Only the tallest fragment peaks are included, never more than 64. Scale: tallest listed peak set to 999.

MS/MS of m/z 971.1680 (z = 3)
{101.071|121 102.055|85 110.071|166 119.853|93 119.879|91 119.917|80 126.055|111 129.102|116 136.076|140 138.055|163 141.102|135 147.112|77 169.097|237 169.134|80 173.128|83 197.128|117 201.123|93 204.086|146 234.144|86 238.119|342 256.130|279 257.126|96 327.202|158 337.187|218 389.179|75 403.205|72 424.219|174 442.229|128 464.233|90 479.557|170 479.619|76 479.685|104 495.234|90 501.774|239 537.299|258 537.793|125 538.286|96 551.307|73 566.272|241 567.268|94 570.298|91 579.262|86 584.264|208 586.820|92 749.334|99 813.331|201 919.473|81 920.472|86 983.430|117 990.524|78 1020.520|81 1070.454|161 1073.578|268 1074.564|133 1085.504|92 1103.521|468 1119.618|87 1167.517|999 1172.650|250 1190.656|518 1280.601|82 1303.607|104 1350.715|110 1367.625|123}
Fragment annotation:
147.11: y1 +K
234.14: y2 +S
464.23: y4 +TE
579.26: y5 +D
813.33: y7 +SM(+15.99)
983.43: y9 +GI
1070.45: y10 +S
1167.52: y11 +P
584.26: y11^2+
1280.60: y12 +L
1367.63: y13 +S
1074.56: y21^2+
169.10: b2 +AP
403.21: b4 +PH
566.27: b5 +Y
990.52: b9
1190.66: b11 +TV
129.10: y1-18
749.33: y7-64
1103.52: y11-64
1073.58: b10-18
537.30: b10-18^2+
1172.65: b11-18
586.82: b11-18^2+
141.10: a2
169.13: int VP-28
173.13: int TV-28
197.13: int VP
201.12: int TV
238.12: int PAS-18
256.13: int PAS
442.23: int PASVS
495.23: int PPHY
102.06: Imm-E
110.07: Imm-H
136.08: Imm-Y
Putative peptide: APPHYPTLLTVPASVSLPSGISM(+15.99)DTESK, very strong, 99%
Molecular formula: C129H207N31O43S; Theoretical neutral mass: 2910.4685 Da; Precursor mass error: +4.7 ppm; Matched intensity: 68%; Cleavages seen: 16 of 27; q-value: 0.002; Protein: Zinc finger protein 384 (ZNF384, Q8TF68); Precursor neutral mass: 2910.482 Da; Peptide ends: one end was not made by the enzyme; Residues whose order the peaks leave open: A1-P2, P3-H4, P6-T7, T10-V11, P12-V15, G20-I21, S22-M23, T25-E26

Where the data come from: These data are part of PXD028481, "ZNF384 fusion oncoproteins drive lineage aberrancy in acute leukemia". Species: Homo sapiens. Proteolytic enzyme: trypsin. Mass spectrometer Q Exactive, fragmentation HCD.